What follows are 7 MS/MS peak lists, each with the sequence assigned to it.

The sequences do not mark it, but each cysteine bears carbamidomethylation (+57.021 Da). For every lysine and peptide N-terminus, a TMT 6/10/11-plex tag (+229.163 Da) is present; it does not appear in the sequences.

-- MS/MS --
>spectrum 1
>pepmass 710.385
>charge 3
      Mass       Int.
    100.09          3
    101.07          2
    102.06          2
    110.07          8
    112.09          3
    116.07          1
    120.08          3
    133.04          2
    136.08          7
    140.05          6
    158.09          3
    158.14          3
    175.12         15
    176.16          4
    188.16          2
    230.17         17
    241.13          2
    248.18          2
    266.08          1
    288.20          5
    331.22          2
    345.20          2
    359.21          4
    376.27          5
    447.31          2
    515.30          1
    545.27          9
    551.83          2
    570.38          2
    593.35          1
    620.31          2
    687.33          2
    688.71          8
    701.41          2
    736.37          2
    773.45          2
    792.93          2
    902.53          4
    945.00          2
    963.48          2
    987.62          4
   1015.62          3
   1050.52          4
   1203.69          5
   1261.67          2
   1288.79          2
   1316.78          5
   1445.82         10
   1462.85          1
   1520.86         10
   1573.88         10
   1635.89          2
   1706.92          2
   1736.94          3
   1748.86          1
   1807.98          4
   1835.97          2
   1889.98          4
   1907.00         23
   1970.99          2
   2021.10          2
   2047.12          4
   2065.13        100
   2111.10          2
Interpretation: EADKISTIEQYAM[+15.9949]R 99%
Modified residues: oxidation on M13
Formula: C86[13C]8H155N21[15N]2O30S
Marked peaks: intact tag 230.17 | y1 175.12 | b9 1445.82 | b10 1573.88 | y11-CH4SO 1520.86 | b3 545.27 | imm(Y) 136.08 | b8 1316.78 | b7 1203.69 | b1 359.21 | b4 902.53 | y9-CH4SO 1050.52 | b12 1807.98 | a5 987.62 | b11 1736.94 | imm(R-NH3) 112.09 | y1-NH3 158.09 | b5 1015.62 | a1 331.22 | y5-CH4SO 620.31 | y13-CH4SO 1706.92 | imm(Q) 101.07 | imm(E) 102.06 | y8-CH4SO 963.48 | b6^2 551.83 | y12-CH4SO 1635.89 | y11^2 792.93 | a8 1288.79 | b7-H2O^2 593.35

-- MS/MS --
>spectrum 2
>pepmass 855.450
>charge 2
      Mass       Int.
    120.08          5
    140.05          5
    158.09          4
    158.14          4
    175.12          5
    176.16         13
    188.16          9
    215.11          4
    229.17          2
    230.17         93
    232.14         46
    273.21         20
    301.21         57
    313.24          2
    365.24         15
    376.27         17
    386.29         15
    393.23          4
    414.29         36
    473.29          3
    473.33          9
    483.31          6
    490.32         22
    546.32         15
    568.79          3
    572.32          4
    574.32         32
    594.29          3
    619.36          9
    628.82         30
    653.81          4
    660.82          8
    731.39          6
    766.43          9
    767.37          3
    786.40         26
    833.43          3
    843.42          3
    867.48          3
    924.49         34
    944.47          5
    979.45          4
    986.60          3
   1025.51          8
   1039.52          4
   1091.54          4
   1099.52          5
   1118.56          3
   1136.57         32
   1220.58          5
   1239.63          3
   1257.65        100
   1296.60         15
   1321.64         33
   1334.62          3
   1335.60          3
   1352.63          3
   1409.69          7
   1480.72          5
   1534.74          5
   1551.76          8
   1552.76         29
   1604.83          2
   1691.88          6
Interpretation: AICPDGTFENK 99%
Modified residues: only the fixed ones
Formula: C69[13C]8H122N16[15N]2O23S
Marked peaks: intact tag 230.17 | b1 301.21 | b2 414.29 | y6 924.49 | b3 574.32 | y8 1136.57 | b5 786.40 | y2 490.32 | a1 273.21 | y1 376.27 | a3 546.32 | a2 386.29 | y9 1296.60 | y3 619.36 | y4 766.43 | y10 1409.69 | b7 944.47 | b9 1220.58 | imm(F) 120.08 | y7 1039.52 | b8 1091.54 | y5 867.48 | b6 843.42 | b10 1334.62 | y2-NH3 473.29 | y8^2 568.79 | y8-H2O 1118.56

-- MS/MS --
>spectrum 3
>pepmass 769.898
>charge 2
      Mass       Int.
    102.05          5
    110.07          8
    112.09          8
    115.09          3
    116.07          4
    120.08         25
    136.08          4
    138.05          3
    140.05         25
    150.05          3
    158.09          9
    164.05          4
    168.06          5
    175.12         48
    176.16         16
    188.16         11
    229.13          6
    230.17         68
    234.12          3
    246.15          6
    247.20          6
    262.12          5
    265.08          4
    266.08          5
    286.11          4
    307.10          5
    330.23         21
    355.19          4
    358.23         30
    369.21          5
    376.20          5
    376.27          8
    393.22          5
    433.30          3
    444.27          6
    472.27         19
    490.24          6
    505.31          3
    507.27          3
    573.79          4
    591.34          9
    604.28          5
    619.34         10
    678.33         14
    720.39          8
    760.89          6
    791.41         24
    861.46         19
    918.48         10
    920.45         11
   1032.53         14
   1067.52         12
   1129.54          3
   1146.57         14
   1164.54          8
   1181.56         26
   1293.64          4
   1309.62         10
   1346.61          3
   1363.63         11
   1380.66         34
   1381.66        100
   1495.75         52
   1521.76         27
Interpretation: QNFEIGNNFAR 99%
Modified residues: only the fixed ones
Formula: C65[13C]4H104N19[15N]O20
Marked peaks: intact tag 230.17 | y1 175.12 | b1 358.23 | y10 1181.56 | imm(F) 120.08 | y7 791.41 | a1 330.23 | b5 861.46 | b2 472.27 | y6 678.33 | b8 1146.57 | b7 1032.53 | y9 1067.52 | y8 920.45 | b6 918.48 | b3 619.34 | a3 591.34 | y1-NH3 158.09 | y10-NH3 1164.54 | imm(R-NH3) 112.09 | y4-NH3 490.24 | y2-NH3 229.13 | y2 246.15 | p-H2O^2 760.89 | a2 444.27 | y5-NH3 604.28 | y3-NH3 376.20 | imm(E) 102.05 | internal NF 262.12 | y3 393.22 | b9 1293.64 | internal GNN 286.11 | b8-NH3 1129.54 | y4 507.27 | internal NF-CO 234.12

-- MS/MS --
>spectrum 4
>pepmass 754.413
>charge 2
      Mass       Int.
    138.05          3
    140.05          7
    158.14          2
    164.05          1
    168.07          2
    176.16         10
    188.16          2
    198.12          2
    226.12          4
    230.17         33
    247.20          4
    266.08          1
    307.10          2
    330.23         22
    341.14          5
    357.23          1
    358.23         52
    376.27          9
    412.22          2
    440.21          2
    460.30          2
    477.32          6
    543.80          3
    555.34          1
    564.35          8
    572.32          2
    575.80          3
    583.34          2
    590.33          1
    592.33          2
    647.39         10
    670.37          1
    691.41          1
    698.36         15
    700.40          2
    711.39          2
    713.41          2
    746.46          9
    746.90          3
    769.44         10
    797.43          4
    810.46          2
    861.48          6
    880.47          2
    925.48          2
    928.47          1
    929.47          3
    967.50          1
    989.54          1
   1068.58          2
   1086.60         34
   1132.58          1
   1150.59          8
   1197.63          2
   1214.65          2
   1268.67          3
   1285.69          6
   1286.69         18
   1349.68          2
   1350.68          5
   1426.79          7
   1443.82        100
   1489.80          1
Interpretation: QPQDVM[+15.9949]STK 99%
Modified residues: oxidation on M6
Formula: C58[13C]8H112N14[15N]2O21S
Marked peaks: b1 358.23 | y8-CH4SO 1086.60 | intact tag 230.17 | a1 330.23 | b4 698.36 | a5 769.44 | y4-CH4SO 647.39 | y1 376.27 | y5-CH4SO 746.46 | y8 1150.59 | y3 564.35 | y2 477.32 | y6-CH4SO 861.48 | internal PQD 341.14 | b5 797.43 | y8-CH4SO^2 543.80 | y8^2 575.80 | y2-NH3 460.30 | b3 583.34 | y5 810.46 | internal PQDV 440.21 | y4 711.39 | b6-CH4SO 880.47 | y6 925.48 | a4 670.37 | y7-CH4SO 989.54 | b7-CH4SO 967.50 | a3 555.34 | y8-H2O 1132.58

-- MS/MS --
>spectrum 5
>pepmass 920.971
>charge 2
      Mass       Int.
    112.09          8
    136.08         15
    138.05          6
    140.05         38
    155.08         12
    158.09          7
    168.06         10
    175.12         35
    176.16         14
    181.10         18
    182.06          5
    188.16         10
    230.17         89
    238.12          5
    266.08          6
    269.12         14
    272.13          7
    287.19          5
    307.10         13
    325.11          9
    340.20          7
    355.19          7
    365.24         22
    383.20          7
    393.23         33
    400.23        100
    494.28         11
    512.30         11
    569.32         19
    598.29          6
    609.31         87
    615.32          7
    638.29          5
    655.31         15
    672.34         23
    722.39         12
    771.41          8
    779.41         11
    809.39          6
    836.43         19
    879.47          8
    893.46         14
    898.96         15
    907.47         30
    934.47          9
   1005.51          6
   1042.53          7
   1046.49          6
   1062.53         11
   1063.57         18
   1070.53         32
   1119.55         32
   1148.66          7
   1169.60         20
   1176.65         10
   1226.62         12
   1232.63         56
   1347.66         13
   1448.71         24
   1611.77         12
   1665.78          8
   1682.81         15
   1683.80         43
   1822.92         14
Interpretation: YTDLGGAYVGPTQNR 99%
Modified residues: only the fixed ones
Formula: C78[13C]4H126N21[15N]O26
Marked peaks: intact tag 230.17 | b3 609.31 | y12 1232.63 | y1 175.12 | b1 393.23 | b8 1070.53 | y11 1119.55 | b7 907.47 | y14 1448.71 | y6 672.34 | a1 365.24 | b9 1169.60 | b6 836.43 | y6-NH3 655.31 | imm(Y) 136.08 | y13 1347.66 | b4 722.39 | b10 1226.62 | internal GP 155.08 | b2 494.28 | b5 779.41 | y10 1062.53 | y8 934.47 | imm(R-NH3) 112.09 | y7 771.41 | a7 879.47 | y2-NH3 272.13 | y1-NH3 158.09 | y5 615.32 | a8 1042.53 | internal VGPT 355.19 | y9 1005.51 | y5-NH3 598.29

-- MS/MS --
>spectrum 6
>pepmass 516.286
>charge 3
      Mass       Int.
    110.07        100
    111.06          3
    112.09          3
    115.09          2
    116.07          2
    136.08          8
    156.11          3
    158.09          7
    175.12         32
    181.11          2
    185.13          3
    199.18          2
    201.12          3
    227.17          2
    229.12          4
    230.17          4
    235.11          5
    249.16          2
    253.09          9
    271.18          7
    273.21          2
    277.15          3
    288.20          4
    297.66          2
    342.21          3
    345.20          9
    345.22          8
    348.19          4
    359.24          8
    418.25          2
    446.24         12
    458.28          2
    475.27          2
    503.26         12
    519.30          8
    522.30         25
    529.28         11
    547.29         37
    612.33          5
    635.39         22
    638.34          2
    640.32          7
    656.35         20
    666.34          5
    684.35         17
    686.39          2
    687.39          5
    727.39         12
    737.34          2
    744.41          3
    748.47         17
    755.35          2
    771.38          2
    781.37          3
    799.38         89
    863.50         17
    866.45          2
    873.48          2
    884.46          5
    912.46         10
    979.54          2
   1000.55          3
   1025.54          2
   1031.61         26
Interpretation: DTTHDLLYALR 99%
Modified residues: only the fixed ones
Formula: C66[13C]4H112N17[15N]O21
Marked peaks: imm(H) 110.07 | b5 799.38 | b3 547.29 | y1 175.12 | y4 522.30 | y5 635.39 | a4 656.35 | b4 684.35 | y7 863.50 | y6 748.47 | b2 446.24 | b3-H2O 529.28 | b6 912.46 | b1 345.20 | internal HD 253.09 | y3 359.24 | a3 519.30 | imm(Y) 136.08 | y1-NH3 158.09 | y2-NH3 271.18 | a6 884.46 | b4-H2O 666.34 | internal YA 235.11 | intact tag 230.17 | internal LYA 348.19 | internal DL 229.12 | y2 288.20 | b5-H2O 781.37 | internal DL-CO 201.12 | y3-NH3 342.21 | internal LY 277.15 | imm(R-NH3) 112.09 | y8 1000.55 | internal AL 185.13 | a2 418.25 | b7 1025.54 | a5 771.38 | internal LL 227.17 | internal LL-CO 199.18 | internal LY-CO 249.16

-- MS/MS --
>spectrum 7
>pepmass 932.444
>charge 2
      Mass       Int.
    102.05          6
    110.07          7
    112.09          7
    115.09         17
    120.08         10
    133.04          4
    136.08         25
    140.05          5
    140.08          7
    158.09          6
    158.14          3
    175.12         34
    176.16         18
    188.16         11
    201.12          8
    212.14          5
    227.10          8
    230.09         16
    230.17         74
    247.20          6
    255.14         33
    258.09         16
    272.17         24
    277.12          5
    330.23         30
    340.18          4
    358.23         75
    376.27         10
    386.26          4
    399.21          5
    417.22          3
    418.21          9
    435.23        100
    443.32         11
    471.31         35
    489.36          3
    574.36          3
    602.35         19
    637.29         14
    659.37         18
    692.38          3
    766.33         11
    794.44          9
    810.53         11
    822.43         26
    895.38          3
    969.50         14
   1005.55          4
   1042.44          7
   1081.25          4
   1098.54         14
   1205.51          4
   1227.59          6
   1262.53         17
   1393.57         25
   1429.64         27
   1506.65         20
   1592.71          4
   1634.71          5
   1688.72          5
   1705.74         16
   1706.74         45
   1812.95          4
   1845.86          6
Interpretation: QIMGYFEESDYPR 99%
Modified residues: only the fixed ones
Formula: C81[13C]4H123N18[15N]O26S
Marked peaks: y3 435.23 | b1 358.23 | intact tag 230.17 | b2 471.31 | y1 175.12 | y2-NH3 255.14 | a1 330.23 | b10 1429.64 | b5 822.43 | y11 1393.57 | imm(Y) 136.08 | y2 272.17 | y12 1506.65 | b3 602.35 | b4 659.37 | y10 1262.53 | y5 637.29 | b6 969.50 | b7 1098.54 | a2 443.32 | y6 766.33 | imm(F) 120.08 | y3-NH3 418.21 | a5 794.44 | y8 1042.44 | imm(R-NH3) 112.09 | b8 1227.59 | y1-NH3 158.09 | imm(E) 102.05 | internal FE 277.12 | y9 1205.51 | b11 1592.71 | y3-H2O 417.22 | a3 574.36 | y7 895.38

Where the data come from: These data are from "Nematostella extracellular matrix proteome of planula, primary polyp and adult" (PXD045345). Taxonomy: Nematostella vectensis. Peptides were generated by digestion with trypsin. These spectra were measured on Q Exactive.